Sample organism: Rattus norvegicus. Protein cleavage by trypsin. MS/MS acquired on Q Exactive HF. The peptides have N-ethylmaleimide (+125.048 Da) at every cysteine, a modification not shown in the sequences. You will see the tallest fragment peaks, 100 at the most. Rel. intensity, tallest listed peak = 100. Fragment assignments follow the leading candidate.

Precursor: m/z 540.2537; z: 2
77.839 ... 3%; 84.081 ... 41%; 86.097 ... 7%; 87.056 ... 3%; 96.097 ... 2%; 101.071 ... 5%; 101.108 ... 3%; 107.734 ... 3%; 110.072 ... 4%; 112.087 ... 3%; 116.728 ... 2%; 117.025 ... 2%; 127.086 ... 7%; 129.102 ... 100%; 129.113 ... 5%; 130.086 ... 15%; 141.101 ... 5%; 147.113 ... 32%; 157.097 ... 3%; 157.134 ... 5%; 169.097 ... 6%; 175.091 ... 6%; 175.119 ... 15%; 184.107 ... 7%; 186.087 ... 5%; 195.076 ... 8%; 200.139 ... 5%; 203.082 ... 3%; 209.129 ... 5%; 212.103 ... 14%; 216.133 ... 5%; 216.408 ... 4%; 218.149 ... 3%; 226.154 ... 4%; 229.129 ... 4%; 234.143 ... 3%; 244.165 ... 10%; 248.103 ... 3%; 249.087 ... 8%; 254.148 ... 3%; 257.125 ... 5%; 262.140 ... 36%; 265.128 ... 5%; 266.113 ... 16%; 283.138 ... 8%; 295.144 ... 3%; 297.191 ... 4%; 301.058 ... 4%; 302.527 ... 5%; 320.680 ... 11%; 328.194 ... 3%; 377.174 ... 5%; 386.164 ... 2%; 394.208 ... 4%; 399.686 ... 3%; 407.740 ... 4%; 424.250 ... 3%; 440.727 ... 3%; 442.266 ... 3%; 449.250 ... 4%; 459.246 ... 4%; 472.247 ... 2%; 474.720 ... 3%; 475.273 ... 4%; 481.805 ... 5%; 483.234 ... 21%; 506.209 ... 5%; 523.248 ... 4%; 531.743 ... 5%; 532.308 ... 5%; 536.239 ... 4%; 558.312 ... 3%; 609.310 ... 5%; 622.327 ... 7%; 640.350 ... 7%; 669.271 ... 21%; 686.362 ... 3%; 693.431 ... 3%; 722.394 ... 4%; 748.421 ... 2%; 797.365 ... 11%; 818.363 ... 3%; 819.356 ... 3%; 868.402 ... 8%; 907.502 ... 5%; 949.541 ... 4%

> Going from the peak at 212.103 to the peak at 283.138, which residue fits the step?
Delta = 71.035; match: alanine (A) (residue mass 71.037).

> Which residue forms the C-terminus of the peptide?
K (lysine).

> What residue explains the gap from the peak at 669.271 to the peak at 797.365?
gap=128.094; residue=lysine (K); residue mass=128.095

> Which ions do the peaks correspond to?
ion	m/z
y1	147.113
y2	262.140
y4	506.209
y5	669.271
y6	797.365
y7	868.402
y8^2+	483.234
b2	212.103
b3	283.138
b7	818.363
y1-18	129.102
y1-17	130.086
y8-17^2+	474.720
b2-17	195.076
b3-18	265.128
b3-17	266.113
b4-17	394.208
a1	87.056
a2	184.107
precursor-17^2+	531.743
int PAK	297.191
imm K-17	84.081
imm K	101.108

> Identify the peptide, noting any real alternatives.
NPAKYEN(+0.98)DK - 0.99

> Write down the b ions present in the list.
b2, b3 and b7.

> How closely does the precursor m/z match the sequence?
The expected m/z is 540.2538, making the error -0.2 ppm.